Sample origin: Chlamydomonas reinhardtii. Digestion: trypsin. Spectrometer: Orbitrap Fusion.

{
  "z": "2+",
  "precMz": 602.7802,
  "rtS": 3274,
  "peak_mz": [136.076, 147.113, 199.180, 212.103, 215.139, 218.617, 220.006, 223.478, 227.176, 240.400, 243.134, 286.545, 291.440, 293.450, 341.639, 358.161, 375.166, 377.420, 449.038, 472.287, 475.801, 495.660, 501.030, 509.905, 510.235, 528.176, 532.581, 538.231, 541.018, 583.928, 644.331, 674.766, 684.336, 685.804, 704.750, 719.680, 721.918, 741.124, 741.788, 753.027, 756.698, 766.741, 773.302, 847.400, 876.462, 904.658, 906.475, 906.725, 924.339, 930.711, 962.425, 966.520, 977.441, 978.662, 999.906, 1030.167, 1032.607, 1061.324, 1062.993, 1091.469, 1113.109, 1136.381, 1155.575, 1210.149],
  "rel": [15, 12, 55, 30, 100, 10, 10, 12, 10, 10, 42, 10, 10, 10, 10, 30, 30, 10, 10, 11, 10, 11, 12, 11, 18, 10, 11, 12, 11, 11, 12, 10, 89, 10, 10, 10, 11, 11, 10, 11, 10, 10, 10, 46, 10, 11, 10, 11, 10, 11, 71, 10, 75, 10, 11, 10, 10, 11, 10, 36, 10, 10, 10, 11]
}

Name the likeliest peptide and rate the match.
LEDYPNYYK - secure

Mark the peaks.
215.14 -> a2, 684.34 -> y5, 962.43 -> y7, 847.40 -> y6, 243.13 -> b2, 1091.47 -> y8, 358.16 -> b3, 375.17 -> internal-YPN, 136.08 -> immonium Y, 147.11 -> y1, 538.23 -> internal-YPNY

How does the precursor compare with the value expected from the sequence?
Error in ppm: +0.9 (calculated m/z 602.7797).

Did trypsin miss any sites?
None.

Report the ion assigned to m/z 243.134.
m/z 243.134 is due to b2, that is, the first 2 residues (LE), charge 1+.